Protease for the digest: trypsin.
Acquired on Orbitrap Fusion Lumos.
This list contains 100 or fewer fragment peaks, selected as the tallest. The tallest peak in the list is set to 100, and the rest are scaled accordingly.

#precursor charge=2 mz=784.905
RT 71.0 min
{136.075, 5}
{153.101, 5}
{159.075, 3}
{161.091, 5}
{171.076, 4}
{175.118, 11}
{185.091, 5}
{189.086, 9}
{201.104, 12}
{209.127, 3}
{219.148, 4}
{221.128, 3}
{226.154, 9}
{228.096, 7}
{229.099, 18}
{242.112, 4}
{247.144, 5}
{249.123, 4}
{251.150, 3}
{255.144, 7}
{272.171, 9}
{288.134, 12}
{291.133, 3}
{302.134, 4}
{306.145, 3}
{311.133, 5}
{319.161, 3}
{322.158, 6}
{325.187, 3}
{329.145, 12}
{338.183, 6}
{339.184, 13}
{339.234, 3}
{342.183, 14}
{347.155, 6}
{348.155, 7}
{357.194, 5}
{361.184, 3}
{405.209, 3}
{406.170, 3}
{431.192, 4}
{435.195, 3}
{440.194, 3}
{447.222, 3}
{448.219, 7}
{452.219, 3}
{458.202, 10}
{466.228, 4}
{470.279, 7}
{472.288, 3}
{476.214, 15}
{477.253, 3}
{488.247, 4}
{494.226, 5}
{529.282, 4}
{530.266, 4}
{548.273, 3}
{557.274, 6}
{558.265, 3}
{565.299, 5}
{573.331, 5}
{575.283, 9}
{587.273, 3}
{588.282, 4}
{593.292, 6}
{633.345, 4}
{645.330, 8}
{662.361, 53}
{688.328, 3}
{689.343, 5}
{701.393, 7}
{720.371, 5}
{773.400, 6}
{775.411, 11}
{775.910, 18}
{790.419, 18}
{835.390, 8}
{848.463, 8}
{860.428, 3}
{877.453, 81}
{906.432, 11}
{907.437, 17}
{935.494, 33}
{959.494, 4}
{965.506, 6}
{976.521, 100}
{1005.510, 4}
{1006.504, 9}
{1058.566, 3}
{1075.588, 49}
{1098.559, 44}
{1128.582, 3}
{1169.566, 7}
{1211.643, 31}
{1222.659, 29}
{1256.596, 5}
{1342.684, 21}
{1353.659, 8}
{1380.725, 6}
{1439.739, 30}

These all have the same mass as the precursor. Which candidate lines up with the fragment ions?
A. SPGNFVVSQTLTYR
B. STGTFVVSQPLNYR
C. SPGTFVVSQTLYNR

B
Matched b and y ions stand at 4 for A, 15 for B and 6 for C.

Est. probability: 0.99
Assigned peaks:
| m/z | ion |
|---|---|
| 136.075 | Y immonium |
| 159.075 | int(TG) |
| 161.091 | a2 |
| 171.076 | b2-H2O |
| 175.118 | y1 |
| 189.086 | b2 |
| 219.148 | int(FV-CO) |
| 221.128 | int(TF-CO) |
| 228.096 | b3-H2O |
| 247.144 | int(FV) |
| 249.123 | int(TF) |
| 288.134 | int(GTF-H2O) |
| 306.145 | int(GTF) |
| 319.161 | a4 |
| 325.187 | int(PLN) |
| 329.145 | b4-H2O |
| 338.183 | y2 |
| 347.155 | b4 |
| 435.195 | y3-NH3 |
| 452.219 | y3 |
| 466.228 | a5 |
| 476.214 | b5-H2O |
| 488.247 | int(PLNY) |
| 494.226 | b5 |
| 565.299 | a6 |
| 575.283 | b6-H2O |
| 593.292 | b6 |
| 645.330 | y5-NH3 |
| 662.361 | y5 |
| 773.400 | y6-NH3 |
| 775.910 | precursor-H2O++ |
| 790.419 | y6 |
| 860.428 | y7-NH3 |
| 877.453 | y7 |
| 907.437 | b9 |
| 959.494 | y8-NH3 |
| 976.521 | y8 |
| 1058.566 | y9-NH3 |
| 1075.588 | y9 |
| 1222.659 | y10 |
| 1380.725 | y12 |
Further peaks fit a co-eluting peptide: KPMLYSFQTSLPR (2+, m/z 784.42): b2 226.154, y2 272.171, b3 357.194, b4 470.279, y4 472.288, y5 573.331, b5 633.345, y6 701.393, b6 720.371, y7 848.463, y8 935.494, y9 1098.559, y10 1211.643, y11 1342.684, y12 1439.739